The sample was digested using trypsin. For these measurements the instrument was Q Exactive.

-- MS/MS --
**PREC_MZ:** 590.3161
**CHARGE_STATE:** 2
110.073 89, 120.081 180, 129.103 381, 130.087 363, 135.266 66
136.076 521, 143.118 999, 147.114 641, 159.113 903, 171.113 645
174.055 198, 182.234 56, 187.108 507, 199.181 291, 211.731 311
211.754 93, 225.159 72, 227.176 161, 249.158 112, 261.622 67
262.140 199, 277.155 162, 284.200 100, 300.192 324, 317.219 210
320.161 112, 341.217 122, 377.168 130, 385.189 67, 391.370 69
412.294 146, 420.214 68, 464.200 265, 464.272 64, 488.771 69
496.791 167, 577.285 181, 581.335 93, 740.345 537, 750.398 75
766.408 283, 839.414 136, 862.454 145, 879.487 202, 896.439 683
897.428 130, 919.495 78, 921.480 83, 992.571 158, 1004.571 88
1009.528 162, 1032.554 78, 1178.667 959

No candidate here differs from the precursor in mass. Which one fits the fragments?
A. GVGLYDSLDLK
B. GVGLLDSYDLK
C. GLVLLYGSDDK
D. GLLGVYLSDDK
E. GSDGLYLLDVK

Result: D, GLLGVYLSDDK. In terms of matched b and y ions, the counts are 1 for A, 2 for B, 6 for C, 13 for D and 1 for E.

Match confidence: firm, 99%
Matched peaks:
y1-18	129.103
y1-17	130.087
immonium Y	136.076
a2	143.118
y1	147.114
b2	171.113
int LL-28	199.181
int LL	227.176
y2	262.140
int YL	277.155
b3	284.200
int GVY	320.161
b4	341.217
y3	377.168
y7^2+	420.214
y4	464.200
y5	577.285
y6	740.345
y7	839.414
y8	896.439
y9	1009.528